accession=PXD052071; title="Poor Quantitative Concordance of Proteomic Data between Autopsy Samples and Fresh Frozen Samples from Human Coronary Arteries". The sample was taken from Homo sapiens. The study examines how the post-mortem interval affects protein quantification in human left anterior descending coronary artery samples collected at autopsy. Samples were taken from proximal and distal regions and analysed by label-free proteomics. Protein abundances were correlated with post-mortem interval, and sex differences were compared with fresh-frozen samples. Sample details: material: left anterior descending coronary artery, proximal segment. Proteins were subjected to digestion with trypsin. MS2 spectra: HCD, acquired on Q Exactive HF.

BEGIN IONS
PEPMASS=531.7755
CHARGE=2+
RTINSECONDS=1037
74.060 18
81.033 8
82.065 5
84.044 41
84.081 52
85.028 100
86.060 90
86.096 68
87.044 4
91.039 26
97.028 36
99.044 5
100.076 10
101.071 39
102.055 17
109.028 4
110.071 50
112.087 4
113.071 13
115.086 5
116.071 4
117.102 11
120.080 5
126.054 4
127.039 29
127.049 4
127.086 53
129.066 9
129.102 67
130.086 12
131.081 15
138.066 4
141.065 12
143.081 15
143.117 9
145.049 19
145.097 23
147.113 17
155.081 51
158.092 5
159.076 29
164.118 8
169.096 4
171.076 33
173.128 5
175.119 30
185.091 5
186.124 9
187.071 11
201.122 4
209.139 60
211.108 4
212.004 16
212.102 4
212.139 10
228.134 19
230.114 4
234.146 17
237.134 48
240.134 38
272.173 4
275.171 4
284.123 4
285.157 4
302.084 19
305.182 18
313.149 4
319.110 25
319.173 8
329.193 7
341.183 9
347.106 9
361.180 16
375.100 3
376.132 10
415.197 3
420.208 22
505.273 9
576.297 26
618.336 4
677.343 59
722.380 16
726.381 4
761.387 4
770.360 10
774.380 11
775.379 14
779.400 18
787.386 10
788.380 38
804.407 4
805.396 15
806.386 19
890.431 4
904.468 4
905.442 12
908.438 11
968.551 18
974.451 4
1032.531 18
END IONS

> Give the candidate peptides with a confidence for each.
GTVQTGVDASK
Posterior probability: 99%

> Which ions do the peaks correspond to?
ion	m/z
y(1)	147.113
y(2)	234.146
y(3)	305.182
y(4)	420.208
y(6)	576.297
y(7)	677.343
y(8)	805.396
y(9)	904.468
b(2)	159.076
y(1)-18	129.102
y(1)-17	130.086
y(8)-18	787.386
y(8)-17	788.380
b(2)-18	141.065
b(3)-18	240.134
a(2)	131.081
immonium T	74.060
immonium Q-17	84.044
immonium K-17	84.081
immonium Q	101.071